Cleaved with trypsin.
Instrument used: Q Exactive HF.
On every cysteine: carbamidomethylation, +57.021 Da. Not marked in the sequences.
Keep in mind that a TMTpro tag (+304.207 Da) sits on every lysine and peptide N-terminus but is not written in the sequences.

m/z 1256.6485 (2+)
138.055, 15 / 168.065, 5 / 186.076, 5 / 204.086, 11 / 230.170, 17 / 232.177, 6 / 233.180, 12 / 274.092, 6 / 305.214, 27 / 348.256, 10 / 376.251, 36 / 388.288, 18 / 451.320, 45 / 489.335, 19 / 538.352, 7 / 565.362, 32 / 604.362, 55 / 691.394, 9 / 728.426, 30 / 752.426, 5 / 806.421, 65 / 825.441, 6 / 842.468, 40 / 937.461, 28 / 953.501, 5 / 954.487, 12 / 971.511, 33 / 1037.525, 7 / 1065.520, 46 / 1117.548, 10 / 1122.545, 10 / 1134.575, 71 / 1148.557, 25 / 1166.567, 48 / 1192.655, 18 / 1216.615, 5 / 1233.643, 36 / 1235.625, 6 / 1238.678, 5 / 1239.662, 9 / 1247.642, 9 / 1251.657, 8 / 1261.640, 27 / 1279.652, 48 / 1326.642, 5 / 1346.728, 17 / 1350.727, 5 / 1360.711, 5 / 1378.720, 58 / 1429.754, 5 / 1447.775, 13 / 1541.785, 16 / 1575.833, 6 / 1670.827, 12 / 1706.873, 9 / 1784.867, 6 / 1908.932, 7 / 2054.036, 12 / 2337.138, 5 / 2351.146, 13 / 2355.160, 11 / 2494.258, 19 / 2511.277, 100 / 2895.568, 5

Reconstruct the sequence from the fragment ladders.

Precursor at m/z 1256.6485 and 2+, hence neutral mass 2511.282 Da.

y ladder, starting at 19.018 for water plus a proton, read from the C-terminus:
y1 451.320: +432.302 = K(+304.21)
y2 565.362: +114.042 = N
y3 728.426: +163.064 = Y
y4 842.468: +114.042 = N
y5 971.511: +129.043 = E
y6 1134.575: +163.064 = Y
y7 1233.643: +99.068 = V
y8 1346.728: +113.085 = L/I
y9 1447.775: +101.047 = T
y10 1575.833: +128.058 = Q
y11 1706.873: +131.040 = M
y13 1908.932: +202.059 = a gap (could be A + M, or D + S, in either order)
Going from the last y ion to the whole peptide (MH+): 603.36 = a gap (could be L/I + W, after taking off the terminal +304.21, in either order)

b series, read from the N-terminus, starting from a proton (1.007):
b1 376.251: +375.244 = A with the terminal +304.21
b2 489.335: +113.084 = L/I
b3 604.362: +115.027 = D
b4 691.394: +87.032 = S
b5 806.421: +115.027 = D
b6 937.461: +131.040 = M
b7 1065.520: +128.059 = Q
b8 1166.567: +101.047 = T
b9 1279.652: +113.085 = L/I
b10 1378.720: +99.068 = V
b11 1541.785: +163.065 = Y
b12 1670.827: +129.042 = E
b13 1784.867: +114.040 = N
The gap from the last b ion to the whole peptide (MH+, less water) is 709.41, which corresponds to a gap, left open

The peptide comes out as ALDSDMQTLVYENYNK, calculated mass 2511.281 Da. These steps cannot tell L from I.

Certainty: very strong
Peak labels: 451.320: y1 +K, 565.362: y2 +N, 728.426: y3 +Y, 842.468: y4 +N, 971.511: y5 +E, 1134.575: y6 +Y, 1233.643: y7 +V, 1346.728: y8 +L, 1447.775: y9 +T, 1575.833: y10 +Q, 1706.873: y11 +M, 1908.932: y13 +SD, 376.251: b1 +A, 489.335: b2 +L, 604.362: b3 +D, 691.394: b4 +S, 806.421: b5 +D, 937.461: b6 +M, 1065.520: b7 +Q, 1166.567: b8 +T, 1279.652: b9 +L, 1378.720: b10 +V, 1541.785: b11 +Y, 1670.827: b12 +E, 1784.867: b13 +N, 825.441: y4-NH3, 953.501: y5-H2O, 954.487: y5-NH3, 1117.548: y6-NH3, 1216.615: y7-NH3, 1429.754: y9-H2O, 1148.557: b8-H2O, 1261.640: b9-H2O, 1360.711: b10-H2O, 348.256: a1, 1037.525: a7, 1251.657: a9, 1350.727: a10, 1247.642: parent-H2O^2, 305.214: intact tag